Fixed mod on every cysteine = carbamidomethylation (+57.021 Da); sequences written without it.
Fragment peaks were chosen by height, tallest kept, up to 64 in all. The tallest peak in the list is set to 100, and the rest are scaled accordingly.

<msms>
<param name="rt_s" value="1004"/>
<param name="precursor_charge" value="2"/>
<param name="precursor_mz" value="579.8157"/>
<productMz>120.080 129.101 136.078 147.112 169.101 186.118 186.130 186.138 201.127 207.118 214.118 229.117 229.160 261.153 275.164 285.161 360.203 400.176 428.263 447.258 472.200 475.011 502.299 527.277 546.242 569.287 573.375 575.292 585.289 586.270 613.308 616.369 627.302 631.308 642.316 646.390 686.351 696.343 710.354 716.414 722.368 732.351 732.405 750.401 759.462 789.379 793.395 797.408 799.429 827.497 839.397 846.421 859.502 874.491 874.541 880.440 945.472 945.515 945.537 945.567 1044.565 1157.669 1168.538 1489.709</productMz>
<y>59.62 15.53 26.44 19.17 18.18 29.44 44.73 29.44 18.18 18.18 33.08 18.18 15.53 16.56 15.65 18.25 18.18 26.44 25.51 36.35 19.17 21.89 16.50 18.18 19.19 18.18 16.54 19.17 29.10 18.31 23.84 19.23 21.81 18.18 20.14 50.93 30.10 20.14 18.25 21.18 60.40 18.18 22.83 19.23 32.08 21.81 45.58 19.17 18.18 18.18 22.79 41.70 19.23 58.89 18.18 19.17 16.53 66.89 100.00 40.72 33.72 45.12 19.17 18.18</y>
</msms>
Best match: NVADIASDLLK
Chance of being right: 0.90
Elemental formula: C50H87N13O18 | Theoretical neutral mass: 1157.6292 Da | Precursor error: -10.7 ppm | Matched intensity: 18% | Observed mass: 1157.617 Da | Order not fixed by the main ion series: N1-V2, A6-L10
Annotation: y1-H2O (129.101); y1 (147.112); b2 (214.118); b3 (285.161); b4 (400.176); y6 (646.390); y7 (759.462); y8 (874.491); y9 (945.515)

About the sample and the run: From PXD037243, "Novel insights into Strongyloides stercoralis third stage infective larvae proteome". Species of origin: Strongyloides stercoralis. 10,000 iL3 lysed in RapiGest/TEAB with sonication; reduced (TCEP), alkylated (iodoacetamide), trypsin-digested, C18 cleanup. Micro-LC (Halo C18) and nano-LC (PepMap C18) with TripleTOF 5600+ DDA; searched with ProteinPilot/Mascot against S. stercoralis UniProt. Sample conditions: material: infective third-stage larvae (iL3); time: 3 days agar plate culture; extract: RapiGest SF in TEAB lysate, tryptic digest. Peptides were produced with trypsin as the protease. Instrument for these spectra: TripleTOF 5600.